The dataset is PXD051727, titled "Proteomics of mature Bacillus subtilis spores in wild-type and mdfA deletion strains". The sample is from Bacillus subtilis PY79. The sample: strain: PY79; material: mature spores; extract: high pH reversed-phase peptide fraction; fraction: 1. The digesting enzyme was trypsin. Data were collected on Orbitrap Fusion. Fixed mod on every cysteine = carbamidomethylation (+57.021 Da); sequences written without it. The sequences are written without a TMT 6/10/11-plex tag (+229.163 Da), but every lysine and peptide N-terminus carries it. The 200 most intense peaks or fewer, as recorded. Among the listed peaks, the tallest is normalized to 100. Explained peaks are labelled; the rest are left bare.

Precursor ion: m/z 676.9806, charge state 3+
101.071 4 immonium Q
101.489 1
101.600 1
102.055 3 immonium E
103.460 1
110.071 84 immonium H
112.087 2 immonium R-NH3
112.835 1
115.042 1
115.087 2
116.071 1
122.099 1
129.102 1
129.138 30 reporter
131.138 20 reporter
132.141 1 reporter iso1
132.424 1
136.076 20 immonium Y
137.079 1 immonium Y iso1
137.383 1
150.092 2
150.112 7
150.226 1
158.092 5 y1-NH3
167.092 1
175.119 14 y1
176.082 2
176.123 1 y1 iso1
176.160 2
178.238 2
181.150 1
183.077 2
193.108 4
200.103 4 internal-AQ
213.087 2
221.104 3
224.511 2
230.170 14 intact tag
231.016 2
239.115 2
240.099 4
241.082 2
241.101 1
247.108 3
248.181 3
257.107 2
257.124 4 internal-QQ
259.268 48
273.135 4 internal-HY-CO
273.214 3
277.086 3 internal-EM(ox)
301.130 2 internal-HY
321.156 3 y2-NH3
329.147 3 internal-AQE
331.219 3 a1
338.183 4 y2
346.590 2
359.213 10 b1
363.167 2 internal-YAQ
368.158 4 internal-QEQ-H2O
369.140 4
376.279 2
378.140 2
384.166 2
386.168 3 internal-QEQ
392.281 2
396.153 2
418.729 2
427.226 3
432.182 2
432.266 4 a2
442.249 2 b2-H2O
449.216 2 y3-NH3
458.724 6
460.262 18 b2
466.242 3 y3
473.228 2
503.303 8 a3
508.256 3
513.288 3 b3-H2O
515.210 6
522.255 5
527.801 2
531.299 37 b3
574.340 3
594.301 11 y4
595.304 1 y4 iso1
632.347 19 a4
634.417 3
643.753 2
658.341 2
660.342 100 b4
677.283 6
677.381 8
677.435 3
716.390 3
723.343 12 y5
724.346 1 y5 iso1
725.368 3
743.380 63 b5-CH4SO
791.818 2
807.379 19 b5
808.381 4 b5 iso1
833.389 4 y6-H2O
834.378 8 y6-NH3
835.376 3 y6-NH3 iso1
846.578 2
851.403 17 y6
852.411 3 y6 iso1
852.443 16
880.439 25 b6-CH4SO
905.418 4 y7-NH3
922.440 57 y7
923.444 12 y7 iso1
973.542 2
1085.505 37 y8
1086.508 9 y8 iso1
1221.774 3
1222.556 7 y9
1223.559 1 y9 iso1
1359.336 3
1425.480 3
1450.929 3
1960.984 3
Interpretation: ETAEM(ox)HYAQEQQYR (99%)
PTMs: oxidation on M5 | Chemical formula: C83[13C]4H130N23[15N]O30S | Monoisotopic mass: 2027.9210 Da | Error: -0.5 ppm | Intensity explained: 76% | Cleavages seen: 13 of 13 | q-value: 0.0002 | Organism: Bacillus subtilis